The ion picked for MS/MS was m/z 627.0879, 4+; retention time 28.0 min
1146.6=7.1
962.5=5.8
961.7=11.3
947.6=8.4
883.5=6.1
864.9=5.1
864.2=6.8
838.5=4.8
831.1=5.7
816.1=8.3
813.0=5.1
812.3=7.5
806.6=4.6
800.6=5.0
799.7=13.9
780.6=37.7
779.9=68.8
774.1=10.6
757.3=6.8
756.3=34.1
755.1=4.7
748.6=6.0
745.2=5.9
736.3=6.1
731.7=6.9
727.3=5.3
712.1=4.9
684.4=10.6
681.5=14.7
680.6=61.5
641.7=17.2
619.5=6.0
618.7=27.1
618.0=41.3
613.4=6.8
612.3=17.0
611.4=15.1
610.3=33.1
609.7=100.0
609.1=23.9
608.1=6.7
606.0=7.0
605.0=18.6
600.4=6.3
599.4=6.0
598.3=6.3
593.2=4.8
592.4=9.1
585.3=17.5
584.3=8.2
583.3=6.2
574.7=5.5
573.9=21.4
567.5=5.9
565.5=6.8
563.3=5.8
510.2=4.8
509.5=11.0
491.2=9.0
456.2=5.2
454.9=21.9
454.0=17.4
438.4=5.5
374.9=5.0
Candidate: APASEKPPPAAEPPKEPAKPAEAPK
Confidence: 99%
Alternative assignments: n/a
Calculated monoisotopic mass: 2504.3275 Da; Error: -2.0 ppm; Bond coverage: 12 of 24; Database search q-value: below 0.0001; Source protein: Dihydrolipoyllysine-residue succinyltransferase component of 2-oxoglutarate dehydrogenase complex, mitochondrial (CGI_10022027, K1RJ48); Residues: 88-112; Residues whose order the peaks leave open: A1-P2, S4-E5, P13-E16, P17-A18, P20-K25
Ion assignments:
ion	m/z
y6	612.3
y9²⁺	454.9
y13²⁺	680.6
y13³⁺	454.0
y14²⁺	745.2
y15²⁺	780.6
y16²⁺	816.1
y18³⁺	609.1
y19²⁺	961.7
y19³⁺	641.7
y20³⁺	684.4
y22³⁺	756.3
y23³⁺	779.9
b6	584.3
b11²⁺	509.5
b12	1146.6
b12²⁺	573.9
b16²⁺	799.7
b18²⁺	883.5
b19²⁺	947.6
y6 13C	613.4

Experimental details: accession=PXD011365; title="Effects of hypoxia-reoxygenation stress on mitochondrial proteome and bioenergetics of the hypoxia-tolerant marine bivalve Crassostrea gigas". Species: Magallana gigas. Conditions of this sample: material: gill mitochondria; extract: phosphoprotein-enriched mitochondrial proteins. Digestion of the proteins employed trypsin. Fragmentation mode: CID. Fragment tolerance: 0.5 m/z.